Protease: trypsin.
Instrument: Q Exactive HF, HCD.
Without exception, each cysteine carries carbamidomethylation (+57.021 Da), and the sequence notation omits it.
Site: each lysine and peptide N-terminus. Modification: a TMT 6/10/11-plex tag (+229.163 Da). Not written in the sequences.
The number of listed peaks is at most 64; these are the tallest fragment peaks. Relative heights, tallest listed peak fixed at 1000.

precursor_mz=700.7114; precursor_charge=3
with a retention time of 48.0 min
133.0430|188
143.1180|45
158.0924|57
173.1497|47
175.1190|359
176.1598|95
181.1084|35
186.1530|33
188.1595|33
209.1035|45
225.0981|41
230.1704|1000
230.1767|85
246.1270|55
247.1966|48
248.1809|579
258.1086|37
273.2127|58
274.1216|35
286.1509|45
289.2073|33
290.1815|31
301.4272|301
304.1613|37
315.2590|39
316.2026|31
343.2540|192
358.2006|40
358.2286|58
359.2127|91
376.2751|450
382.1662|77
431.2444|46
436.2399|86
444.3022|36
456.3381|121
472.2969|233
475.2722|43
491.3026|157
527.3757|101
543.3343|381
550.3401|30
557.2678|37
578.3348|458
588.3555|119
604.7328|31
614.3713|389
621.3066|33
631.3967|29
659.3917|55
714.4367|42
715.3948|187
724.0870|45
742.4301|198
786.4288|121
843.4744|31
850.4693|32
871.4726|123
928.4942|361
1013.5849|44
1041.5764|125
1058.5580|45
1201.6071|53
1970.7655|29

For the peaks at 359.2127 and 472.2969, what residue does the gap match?
The distance between the peaks is 113.0842, which fits the residue mass of leucine or isoleucine (L/I), 113.0841.

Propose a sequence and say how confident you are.
1. ELAAQEGLCIAHSDK - 99%

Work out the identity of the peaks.
376.2751 = y1, 491.3026 = y2, 578.3348 = y3, 715.3948 = y4, 358.2006 = y4^2, 786.4288 = y5, 359.2127 = b1, 472.2969 = b2, 543.3343 = b3, 614.3713 = b4, 742.4301 = b5, 871.4726 = b6, 928.4942 = b7, 1041.5764 = b8, 1201.6071 = b9, 444.3022 = a2, 714.4367 = a5, 843.4744 = a6, 1013.5849 = a8, 181.1084 = int AH-CO, 209.1035 = int AH, 225.0981 = int HS, 246.1270 = int LC-CO, 258.1086 = int QE, 274.1216 = int LC, 133.0430 = imm C(cam), 230.1704 = whole tag

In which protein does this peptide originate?
Metabotropic glutamate receptor 1 (Grm1, P97772), residues 246 to 260.

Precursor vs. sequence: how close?
That is an error of +1.8 ppm, since the calculated m/z is 700.7102.